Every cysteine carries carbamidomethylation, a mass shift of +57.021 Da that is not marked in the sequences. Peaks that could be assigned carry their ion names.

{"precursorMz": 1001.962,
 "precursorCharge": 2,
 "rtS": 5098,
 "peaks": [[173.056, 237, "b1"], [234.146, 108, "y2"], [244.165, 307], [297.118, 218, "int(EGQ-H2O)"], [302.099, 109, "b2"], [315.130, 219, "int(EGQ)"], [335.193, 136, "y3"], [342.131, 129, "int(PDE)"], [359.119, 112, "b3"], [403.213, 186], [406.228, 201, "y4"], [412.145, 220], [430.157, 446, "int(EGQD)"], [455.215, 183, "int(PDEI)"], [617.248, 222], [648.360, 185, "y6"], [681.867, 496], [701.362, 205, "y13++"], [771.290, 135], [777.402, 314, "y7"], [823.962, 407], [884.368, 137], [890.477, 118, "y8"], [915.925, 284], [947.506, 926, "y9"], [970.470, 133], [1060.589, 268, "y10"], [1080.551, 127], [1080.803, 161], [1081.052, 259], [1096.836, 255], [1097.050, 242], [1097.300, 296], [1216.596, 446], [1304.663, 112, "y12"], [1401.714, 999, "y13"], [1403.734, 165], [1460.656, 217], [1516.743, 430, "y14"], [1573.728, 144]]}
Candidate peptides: {"(carb)-EEGQDPDEIGIELEATSK": "firm, 99%"}
Mods: carbamylation on the N-terminus | Chemical formula: C82H131N21O37 | Monoisotopic mass: 2001.9015 Da | Explained intensity: 54% | Bonds covered: 14 of 17 | Protein: Scaffold attachment factor B2 (SAFB2, Q14151) | Location: 66-83 | Organism: Homo sapiens | Residues whose order the peaks leave open: D7-E8, L13-E14, S17-K18

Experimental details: The sample originates from Homo sapiens. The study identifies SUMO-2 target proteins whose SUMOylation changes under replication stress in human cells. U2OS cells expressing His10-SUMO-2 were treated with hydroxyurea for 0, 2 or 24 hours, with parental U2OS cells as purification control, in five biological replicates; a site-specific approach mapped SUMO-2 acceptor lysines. Sample details: strain: U2OS; treatment: untreated; time: 0 h; extract: His10-SUMO-2 conjugate purification (denaturing). The protease used was trypsin. The method of fragmentation was HCD.